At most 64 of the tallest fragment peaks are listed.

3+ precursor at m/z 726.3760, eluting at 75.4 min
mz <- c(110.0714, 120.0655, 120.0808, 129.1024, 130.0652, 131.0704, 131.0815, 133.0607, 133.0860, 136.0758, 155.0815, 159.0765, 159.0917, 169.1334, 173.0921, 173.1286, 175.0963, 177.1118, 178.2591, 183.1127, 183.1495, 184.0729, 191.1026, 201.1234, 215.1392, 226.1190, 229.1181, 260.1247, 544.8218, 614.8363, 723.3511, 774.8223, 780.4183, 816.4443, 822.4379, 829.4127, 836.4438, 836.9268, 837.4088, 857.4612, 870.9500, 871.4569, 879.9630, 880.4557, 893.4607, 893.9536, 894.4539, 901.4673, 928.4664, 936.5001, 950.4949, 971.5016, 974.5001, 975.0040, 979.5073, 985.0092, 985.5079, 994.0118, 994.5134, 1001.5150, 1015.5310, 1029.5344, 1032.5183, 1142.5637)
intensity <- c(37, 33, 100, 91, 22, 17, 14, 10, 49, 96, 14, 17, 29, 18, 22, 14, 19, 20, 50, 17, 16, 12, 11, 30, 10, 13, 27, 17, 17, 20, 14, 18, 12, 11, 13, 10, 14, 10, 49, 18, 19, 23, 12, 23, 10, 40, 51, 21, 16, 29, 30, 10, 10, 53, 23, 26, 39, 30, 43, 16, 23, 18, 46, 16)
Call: IDFNQNIRTWRNDLISAT
P(correct): 99%
Formula: C95H149N29O30
Backbone bonds with an ion: 10 of 17
Species: Homo sapiens
Assigned peaks:
| m/z | ion |
|---|---|
| 120.0655 | y1 |
| 120.0808 | F immonium |
| 131.0815 | internal SA-28 |
| 159.0765 | internal SA |
| 159.0917 | W immonium |
| 173.0921 | y2-18 |
| 191.1026 | y2 |
| 201.1234 | a2 |
| 229.1181 | b2 |
| 260.1247 | y3-18 |
| 780.4183 | y13^2 |
| 837.4088 | b13^2 |
| 871.4569 | y8-18 |
| 893.9536 | b14^2 |
| 894.4539 | b14^2 M+1 |
| 901.4673 | y15^2 |
| 950.4949 | b15^2 |
| 975.0040 | y16^2 |
| 985.0092 | b16-18^2 |
| 985.5079 | b16-18^2 M+1 |
| 994.0118 | b16^2 |
| 994.5134 | b16^2 M+1 |
| 1001.5150 | b8 |
| 1029.5344 | b17^2 |
| 1032.5183 | y17^2 |

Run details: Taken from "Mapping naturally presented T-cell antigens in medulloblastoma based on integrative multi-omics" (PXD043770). Sample source (organism): Homo sapiens. Sample details: material: brain tumor tissue; clinical group: medulloblastoma; extract: HLA class II immunoprecipitation (Tü39 and L243). The peptides went into the measurement without being digested by a protease. Recorded with HCD fragmentation (instrument: Orbitrap Fusion Lumos).